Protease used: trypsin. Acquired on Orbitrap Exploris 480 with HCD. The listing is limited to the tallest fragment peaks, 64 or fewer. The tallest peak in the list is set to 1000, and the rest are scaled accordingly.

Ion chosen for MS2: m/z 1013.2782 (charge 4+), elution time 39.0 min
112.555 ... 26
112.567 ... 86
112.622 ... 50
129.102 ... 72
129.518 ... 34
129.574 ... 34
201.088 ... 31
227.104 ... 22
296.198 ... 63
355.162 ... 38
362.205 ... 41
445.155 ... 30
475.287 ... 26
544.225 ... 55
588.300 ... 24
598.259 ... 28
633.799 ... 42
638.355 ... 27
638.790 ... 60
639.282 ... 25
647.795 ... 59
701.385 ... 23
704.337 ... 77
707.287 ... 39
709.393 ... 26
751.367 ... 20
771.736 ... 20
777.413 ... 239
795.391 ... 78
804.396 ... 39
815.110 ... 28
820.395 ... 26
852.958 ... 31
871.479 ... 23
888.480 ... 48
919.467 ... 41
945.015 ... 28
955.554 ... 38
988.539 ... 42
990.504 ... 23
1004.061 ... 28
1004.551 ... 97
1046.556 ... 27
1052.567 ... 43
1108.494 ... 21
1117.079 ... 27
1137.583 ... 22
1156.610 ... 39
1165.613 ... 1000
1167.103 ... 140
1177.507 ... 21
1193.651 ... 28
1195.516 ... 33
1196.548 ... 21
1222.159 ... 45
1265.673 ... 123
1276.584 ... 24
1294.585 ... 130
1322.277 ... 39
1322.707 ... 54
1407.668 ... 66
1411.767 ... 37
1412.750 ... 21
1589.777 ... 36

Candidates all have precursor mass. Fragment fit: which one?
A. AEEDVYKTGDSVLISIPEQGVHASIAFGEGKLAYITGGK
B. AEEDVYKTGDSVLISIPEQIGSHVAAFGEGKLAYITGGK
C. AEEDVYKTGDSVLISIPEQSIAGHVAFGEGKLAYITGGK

C: AEEDVYKTGDSVLISIPEQSIAGHVAFGEGKLAYITGGK. b and y ions that find a matching peak: 26 for A, 26 for B and 29 for C.

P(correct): 99%
Ions assigned: y1-H2O at 129.102, b2 at 201.088, internal PE at 227.104, internal PEQ at 355.162, y4 at 362.205, b4 at 445.155, y5 at 475.287, b5 at 544.225, b11 2+ at 598.259, y6 at 638.355, b12-H2O 2+ at 638.790, b12-NH3 2+ at 639.282, b12 2+ at 647.795, b13 2+ at 704.337, b6 at 707.287, y7 at 709.393, y23 3+ at 777.413, b15-H2O 2+ at 795.391, b15 2+ at 804.396, y24 3+ at 815.110, y17 2+ at 852.958, y18 2+ at 888.480, y19 2+ at 945.015, y20 2+ at 988.539, y21 2+ at 1052.567, b10 at 1108.494, y22 2+ at 1117.079, y23-H2O 2+ at 1156.610, y23 2+ at 1165.613, b11-H2O at 1177.507, y12 at 1193.651, b11 at 1195.516, y24 2+ at 1222.159, y25 2+ at 1265.673, b12-H2O at 1276.584, b12 at 1294.585, y13-H2O at 1322.707, b13 at 1407.668, y14 at 1411.767, b15-H2O at 1589.777